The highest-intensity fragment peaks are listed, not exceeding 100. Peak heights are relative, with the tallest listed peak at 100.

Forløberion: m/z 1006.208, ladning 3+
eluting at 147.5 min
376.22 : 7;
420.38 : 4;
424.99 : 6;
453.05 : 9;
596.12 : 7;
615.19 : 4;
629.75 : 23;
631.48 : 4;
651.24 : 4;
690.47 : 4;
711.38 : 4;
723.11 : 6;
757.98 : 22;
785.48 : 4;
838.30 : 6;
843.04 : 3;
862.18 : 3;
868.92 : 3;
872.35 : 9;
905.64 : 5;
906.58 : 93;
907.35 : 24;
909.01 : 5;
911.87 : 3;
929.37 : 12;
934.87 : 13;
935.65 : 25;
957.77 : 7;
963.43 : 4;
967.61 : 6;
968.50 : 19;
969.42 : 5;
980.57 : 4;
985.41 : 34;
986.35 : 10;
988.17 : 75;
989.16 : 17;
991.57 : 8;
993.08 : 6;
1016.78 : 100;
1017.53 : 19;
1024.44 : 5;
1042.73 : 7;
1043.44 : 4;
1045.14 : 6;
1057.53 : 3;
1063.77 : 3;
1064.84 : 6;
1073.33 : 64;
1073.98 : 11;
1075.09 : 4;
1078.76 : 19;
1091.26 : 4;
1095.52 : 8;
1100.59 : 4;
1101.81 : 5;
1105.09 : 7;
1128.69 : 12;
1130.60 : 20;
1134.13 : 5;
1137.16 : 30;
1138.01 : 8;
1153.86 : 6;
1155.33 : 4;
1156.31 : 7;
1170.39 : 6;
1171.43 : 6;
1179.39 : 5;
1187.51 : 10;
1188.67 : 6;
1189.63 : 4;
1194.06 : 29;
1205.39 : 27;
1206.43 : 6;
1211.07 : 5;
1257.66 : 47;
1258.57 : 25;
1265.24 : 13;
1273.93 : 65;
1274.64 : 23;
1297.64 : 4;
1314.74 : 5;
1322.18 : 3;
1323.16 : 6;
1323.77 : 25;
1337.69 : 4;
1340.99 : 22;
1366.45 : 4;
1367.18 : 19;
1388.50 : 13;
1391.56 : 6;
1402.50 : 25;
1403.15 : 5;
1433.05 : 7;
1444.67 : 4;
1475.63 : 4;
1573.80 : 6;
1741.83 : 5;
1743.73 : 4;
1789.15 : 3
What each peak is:
376.22,y1
453.05,b5-18
629.75,y9(2+)
757.98,y12(2+)
872.35,b8
906.58,y15(2+)
929.37,b18(2+) or y24-18(3+)
968.50,b9-17 or y25(3+)
985.41,b9
986.35,b9+i
988.17,y16(2+)
1016.78,y17(2+)
1024.44,b10-18
1073.33,y18(2+)
1137.16,y19(2+)
1187.51,b11-18
1188.67,b11-18+i
1194.06,y20(2+)
1205.39,b11
1206.43,b11+i
1211.07,b23(2+)
1257.66,y9
1258.57,y9+i
1273.93,y21(2+)
1274.64,a12
1323.16,y22(2+)
1367.18,y23(2+)
1402.50,y24(2+)
1573.80,b15
1741.83,b17-18
Best candidate: NVASVC[+57.0215]LQIGYPTVASVPHSIINGYK[+229.1629]
Certainty: 0.99
Modifications: carbamidomethylation on C6 and a TMT 6/10/11-plex tag on K26 | Elemental formula: C133[13C]4H219N34[15N]O39S | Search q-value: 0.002 | Precursor neutral mass: 3015.602 Da | Order not fixed by the main ion series: N1-V2, P12-V14, S16-V17, P18-N23, G24-Y25

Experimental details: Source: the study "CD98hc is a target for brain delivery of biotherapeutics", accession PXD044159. Sample origin: Homo sapiens. Cleaved with trypsin. Fragmentation was carried out by CID, with Orbitrap Fusion as the instrument. Fragment m/z values are accurate only to about 0.5.